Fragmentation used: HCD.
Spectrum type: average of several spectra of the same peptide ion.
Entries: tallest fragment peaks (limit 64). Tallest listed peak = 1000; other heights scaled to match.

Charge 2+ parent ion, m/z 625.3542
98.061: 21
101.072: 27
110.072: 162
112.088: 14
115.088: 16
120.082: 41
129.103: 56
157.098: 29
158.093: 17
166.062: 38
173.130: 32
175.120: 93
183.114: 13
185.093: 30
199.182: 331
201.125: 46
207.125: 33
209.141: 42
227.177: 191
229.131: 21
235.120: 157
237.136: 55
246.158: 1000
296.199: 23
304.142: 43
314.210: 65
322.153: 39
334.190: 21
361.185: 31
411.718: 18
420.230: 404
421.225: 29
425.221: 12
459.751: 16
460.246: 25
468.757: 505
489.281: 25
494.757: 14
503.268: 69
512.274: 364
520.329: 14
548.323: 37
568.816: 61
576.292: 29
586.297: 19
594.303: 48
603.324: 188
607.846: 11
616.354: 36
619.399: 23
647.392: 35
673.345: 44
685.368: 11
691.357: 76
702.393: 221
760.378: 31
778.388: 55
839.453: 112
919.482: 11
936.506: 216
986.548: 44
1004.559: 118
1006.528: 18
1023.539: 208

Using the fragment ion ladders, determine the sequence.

With m/z 625.3542 and charge 2+, the precursor has a neutral mass of 1248.694 Da.

The y series goes from the C-terminus, and its starting value is water plus a proton (19.018):
y1 175.120: +156.102 = R
y2 246.158: +71.038 = A
y3 361.185: +115.027 = D
y4 489.281: +128.096 = K
y5 603.324: +114.043 = N
y6 702.393: +99.069 = V
y7 839.453: +137.060 = H
y8 936.506: +97.053 = P
y9 1023.539: +87.033 = S
From the last y ion up to MH+: 226.16 = maybe L/I + L/I

From a start of one proton (1.007), the b ions read from the N-terminal end:
b2 227.177: +226.170 = maybe L/I + L/I
b3 314.210: +87.033 = S
b5 548.323: +234.113 = perhaps A + Y, or F + S, or H + P (order unknown)
b6 647.392: +99.069 = V
b 1004.559: +357.167 = a gap, not read here
Gap between the last b ion and the whole peptide (MH+, less water): 227.13 = perhaps A + R, or L/I + N, or Q + V (order unknown)

These singly charged ions give only part of the sequence: <gap 226.170>SPHVNKDAR.

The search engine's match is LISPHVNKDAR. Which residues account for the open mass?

226.170 = LI (calculated 226.168)
Peptide mass: 1248.694 Da (calculated).

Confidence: confident, 99%
Fragment annotation:
| m/z | ion |
|---|---|
| 110.07 | imm(H) |
| 112.09 | imm(R-NH3) |
| 157.10 | int SP-CO |
| 158.09 | y1-NH3 |
| 173.13 | int IS-CO |
| 175.12 | y1 |
| 183.11 | int IS-H2O |
| 185.09 | int SP |
| 199.18 | a2 |
| 201.13 | int IS |
| 207.13 | int PH-CO |
| 209.14 | int HV-CO |
| 227.18 | b2 |
| 229.13 | y2-NH3 |
| 235.12 | int PH |
| 237.14 | int HV |
| 246.16 | y2 |
| 296.20 | b3-H2O |
| 304.14 | int SPH-H2O |
| 314.21 | b3 |
| 322.15 | int SPH |
| 334.19 | int PHV |
| 361.19 | y3 |
| 411.72 | y7-NH3 2+ |
| 420.23 | y7 2+ |
| 421.23 | int SPHV |
| 459.75 | y8-H2O 2+ |
| 460.25 | y8-NH3 2+ |
| 468.76 | y8 2+ |
| 489.28 | y4 |
| 503.27 | y9-H2O 2+ |
| 512.27 | y9 2+ |
| 520.33 | a5 |
| 548.32 | b5 |
| 568.82 | y10 2+ |
| 586.30 | y5-NH3 |
| 603.32 | y5 |
| 616.35 | parent-H2O 2+ |
| 619.40 | a6 |
| 647.39 | b6 |
| 685.37 | y6-NH3 |
| 691.36 | int PHVNKD |
| 702.39 | y6 |
| 839.45 | y7 |
| 919.48 | y8-NH3 |
| 936.51 | y8 |
| 986.55 | b9-H2O |
| 1004.56 | b9 |
| 1023.54 | y9 |